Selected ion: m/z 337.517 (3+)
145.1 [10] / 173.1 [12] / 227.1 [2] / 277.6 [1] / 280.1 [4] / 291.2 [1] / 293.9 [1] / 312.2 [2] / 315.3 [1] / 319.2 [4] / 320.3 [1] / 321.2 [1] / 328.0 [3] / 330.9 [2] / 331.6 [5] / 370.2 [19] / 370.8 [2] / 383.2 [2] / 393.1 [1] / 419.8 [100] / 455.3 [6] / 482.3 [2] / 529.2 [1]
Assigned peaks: 482.3 (y(4)+); 370.2 (y(7)++ +GAE); 419.8 (y(8)++ +V); 280.1 (y(8)+++); 455.3 (y(9)++ +A); 173.1 (b(2)+ +TA); 529.2 (b(6)+); 145.1 (a(2)+); 331.6 (parent-H2O+++)
Proposed peptide: TAVGAEVAHR, probability 0.99
Mods: none
Chemical formula: C42H71N15O14
Calculated monoisotopic mass: 1009.5305 Da
Share of listed intensity explained: 87%
Precursor neutral mass: 1009.529 Da
Residues whose order the peaks leave open: G4-E6, V7-R10

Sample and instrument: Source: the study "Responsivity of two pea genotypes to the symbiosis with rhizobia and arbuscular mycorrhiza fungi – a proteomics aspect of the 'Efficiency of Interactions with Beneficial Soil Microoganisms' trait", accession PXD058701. The biological material was derived from Lathyrus oleraceus. Sample details: strain: k-3358 (low responsive); material: root; treatment: Rhizobium leguminosarum bv. viciae RCAM 1026 + arbuscular mycorrhizal fungi; time: 4 weeks growth; medium: non-sterile soil. Cleaved with trypsin. Mass spectrometer LTQ Orbitrap, fragmentation CID. Expect fragment mass errors of up to 0.5 m/z.